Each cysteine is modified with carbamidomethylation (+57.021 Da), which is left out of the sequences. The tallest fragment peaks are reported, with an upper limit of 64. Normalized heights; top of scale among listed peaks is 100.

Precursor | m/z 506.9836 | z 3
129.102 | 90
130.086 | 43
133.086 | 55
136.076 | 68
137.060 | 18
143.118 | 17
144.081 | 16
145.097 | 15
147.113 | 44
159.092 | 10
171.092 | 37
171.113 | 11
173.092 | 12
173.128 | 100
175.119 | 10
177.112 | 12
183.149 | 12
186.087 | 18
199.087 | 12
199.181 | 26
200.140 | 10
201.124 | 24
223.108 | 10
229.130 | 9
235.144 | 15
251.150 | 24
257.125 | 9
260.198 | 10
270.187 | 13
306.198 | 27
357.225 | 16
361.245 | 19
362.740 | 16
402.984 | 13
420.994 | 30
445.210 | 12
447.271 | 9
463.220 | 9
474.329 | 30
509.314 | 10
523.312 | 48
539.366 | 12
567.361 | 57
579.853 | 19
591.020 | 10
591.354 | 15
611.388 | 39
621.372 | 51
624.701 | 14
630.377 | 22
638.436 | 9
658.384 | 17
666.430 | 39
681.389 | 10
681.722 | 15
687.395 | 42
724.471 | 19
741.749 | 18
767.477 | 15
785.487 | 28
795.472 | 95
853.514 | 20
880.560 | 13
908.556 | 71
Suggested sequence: TVRPLVELHLTLK
Certainty: 99%
Elemental formula: C70H123N19O18
Precursor error: -0.2 ppm
Explained intensity: 59%
Bonds covered: 10 of 12
Measured neutral mass: 1517.929 Da
Peak assignments: 129.10 -> y1-H2O, 130.09 -> y1-NH3, 147.11 -> y1, 173.13 -> a2, 201.12 -> b2, 251.15 -> int LH, 260.20 -> y2, 306.20 -> y5++, 357.23 -> b3, 361.25 -> y3, 362.74 -> y6++, 474.33 -> y4, 523.31 -> b9++, 539.37 -> a5, 567.36 -> b5, 579.85 -> b10++, 611.39 -> y5, 621.37 -> b11-H2O++, 630.38 -> b11++, 638.44 -> a6, 666.43 -> b6, 724.47 -> y6, 767.48 -> a7, 795.47 -> b7, 853.51 -> y7, 880.56 -> a8, 908.56 -> b8

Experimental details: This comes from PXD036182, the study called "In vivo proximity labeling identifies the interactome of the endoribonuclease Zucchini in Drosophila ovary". Origin (species): Drosophila melanogaster. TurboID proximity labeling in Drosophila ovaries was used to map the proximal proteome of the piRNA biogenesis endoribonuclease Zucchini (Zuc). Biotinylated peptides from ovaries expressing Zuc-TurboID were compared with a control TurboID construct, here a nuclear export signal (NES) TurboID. Recorded for this sample: material: ovary; genotype: transgenic Zucchini-TurboID; treatment: bait: Zucchini-TurboID; extract: streptavidin-enriched biotinylated peptides. The protease used was trypsin. Acquired on Orbitrap Eclipse with HCD.